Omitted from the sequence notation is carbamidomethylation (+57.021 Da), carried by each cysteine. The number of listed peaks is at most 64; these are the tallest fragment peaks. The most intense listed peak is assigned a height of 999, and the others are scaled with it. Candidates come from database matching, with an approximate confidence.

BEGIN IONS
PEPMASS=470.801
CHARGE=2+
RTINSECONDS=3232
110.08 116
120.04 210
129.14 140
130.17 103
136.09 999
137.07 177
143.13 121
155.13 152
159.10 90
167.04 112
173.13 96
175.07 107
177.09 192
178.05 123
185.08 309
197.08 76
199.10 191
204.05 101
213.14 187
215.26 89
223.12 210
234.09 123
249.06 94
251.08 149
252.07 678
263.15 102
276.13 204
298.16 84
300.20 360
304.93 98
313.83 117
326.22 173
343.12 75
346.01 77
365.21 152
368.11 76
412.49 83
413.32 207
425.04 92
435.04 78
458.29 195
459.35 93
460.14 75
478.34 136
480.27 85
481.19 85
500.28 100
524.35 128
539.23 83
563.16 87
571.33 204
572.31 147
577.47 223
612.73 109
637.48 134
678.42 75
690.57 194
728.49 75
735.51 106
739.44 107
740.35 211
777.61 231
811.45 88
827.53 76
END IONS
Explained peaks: y1 = 155.13 | y2 = 252.07 | y3 = 365.21 | y4 = 478.34 | y5 = 577.47 | y6 = 690.57 | y7 = 777.61 | b2 = 251.08 | a2 = 223.12 | y2-18 or b2-17 = 234.09
Likeliest peptide: YSLVIIPK(+8)
Estimated confidence: 90%
Other contenders: YSLVLIPK(+8) - 5%
Modified residues: a heavy SILAC label on K8; Chemical formula: C40[13C]6H77N7[15N]2O11; Calculated monoisotopic mass: 939.5885 Da; Share of listed intensity explained: 23%; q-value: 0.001; Stretches of unproven order: none

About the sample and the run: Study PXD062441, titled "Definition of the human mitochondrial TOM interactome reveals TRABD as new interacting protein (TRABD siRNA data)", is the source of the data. The sample was taken from Homo sapiens. Sample conditions: strain: HEK293 Flp-In T-REx; material: whole cell lysate; medium: SILAC DMEM high glucose with 10% dialyzed FBS; time: 72 h after siRNA transfection; silac mix: TRABD siRNA versus non-targeting siRNA. Protease for the digest: trypsin. Spectra were acquired by HCD fragmentation; the instrument was Orbitrap Ascend. Low-resolution MS/MS; allow 0.5 m/z on fragment masses.